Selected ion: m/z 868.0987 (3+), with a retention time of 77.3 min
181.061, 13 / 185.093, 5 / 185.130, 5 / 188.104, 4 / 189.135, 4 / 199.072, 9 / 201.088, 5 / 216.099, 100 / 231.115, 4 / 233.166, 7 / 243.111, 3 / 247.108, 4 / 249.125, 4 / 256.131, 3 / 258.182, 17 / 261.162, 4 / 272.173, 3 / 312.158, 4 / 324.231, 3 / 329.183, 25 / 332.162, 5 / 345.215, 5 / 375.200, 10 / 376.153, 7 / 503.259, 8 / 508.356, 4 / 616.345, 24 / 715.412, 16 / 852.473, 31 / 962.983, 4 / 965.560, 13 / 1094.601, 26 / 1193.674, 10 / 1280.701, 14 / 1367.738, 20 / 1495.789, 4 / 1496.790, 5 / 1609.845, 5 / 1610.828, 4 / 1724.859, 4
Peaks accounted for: 188.104 y3++, 189.135 y1, 199.072 b2-NH3, 201.088 int(AE), 216.099 b2, 231.115 int(FT-H2O), 233.166 int(IF-CO), 243.111 int(NQ), 249.125 int(FT), 261.162 int(IF), 312.158 b3-NH3, 329.183 b3, 375.200 y3, 503.259 y4, 616.345 y5, 715.412 y6, 852.473 y7, 962.983 y17++, 965.560 y8, 1094.601 y9, 1193.674 y10, 1280.701 y11, 1367.738 y12, 1495.789 y13, 1496.790 y13 iso1, 1609.845 y14, 1724.859 y15
Top hit: SQIFTTAEDNQSSVEIHVLQGER[Methyl]
Match probability: 65%
Other contenders: SQIFTTAEDNQSSVEIHVLQGE[Methyl]R (20%)
Too few site-determining ions to place the modification firmly.
Protein match: Chaperone protein DnaK (hsp70, Q1Q6N6); Taxon: Kuenenia stuttgartiensis

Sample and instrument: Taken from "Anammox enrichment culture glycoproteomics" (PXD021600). The study's record names Candidatus Kuenenia stuttgartensis and Candidatus Brocadia sapporoensis. Experimental condition: material: enrichment culture biomass. The peptides come from proteins digested with trypsin. How were the spectra acquired? On Q Exactive, using HCD.